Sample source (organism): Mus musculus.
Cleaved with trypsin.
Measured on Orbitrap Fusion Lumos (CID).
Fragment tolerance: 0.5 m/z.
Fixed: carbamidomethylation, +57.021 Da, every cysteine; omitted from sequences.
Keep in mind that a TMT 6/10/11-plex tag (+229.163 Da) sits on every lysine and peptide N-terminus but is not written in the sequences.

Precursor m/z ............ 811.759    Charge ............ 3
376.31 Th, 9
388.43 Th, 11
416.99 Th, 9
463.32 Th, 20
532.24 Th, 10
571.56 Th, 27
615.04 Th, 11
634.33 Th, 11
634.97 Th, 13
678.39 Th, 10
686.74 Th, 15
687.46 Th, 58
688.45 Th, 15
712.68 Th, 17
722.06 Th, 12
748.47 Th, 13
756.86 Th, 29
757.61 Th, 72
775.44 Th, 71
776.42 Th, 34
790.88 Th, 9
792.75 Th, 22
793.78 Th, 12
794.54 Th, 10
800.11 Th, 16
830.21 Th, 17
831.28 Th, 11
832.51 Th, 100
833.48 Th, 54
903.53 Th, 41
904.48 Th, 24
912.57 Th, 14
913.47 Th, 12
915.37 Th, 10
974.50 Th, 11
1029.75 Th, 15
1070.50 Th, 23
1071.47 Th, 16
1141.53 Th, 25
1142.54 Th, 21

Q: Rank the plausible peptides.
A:
- LSEQPQSAASGSSAAGPSQSK (99%)

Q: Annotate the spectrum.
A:
376.31 y1
388.43 y5^2
416.99 y6^2
463.32 y2
615.04 b10^2
634.33 b11-18^2
678.39 y4
756.86 b14-18^2
775.44 y5
776.42 y5 M+1
830.21 b16^2
832.51 y6
833.48 y6 M+1
903.53 y7
904.48 y7 M+1
912.57 b6
974.50 y8
1029.75 b20^2
1070.50 b8
1071.47 b8 M+1
1141.53 b9
1142.54 b9 M+1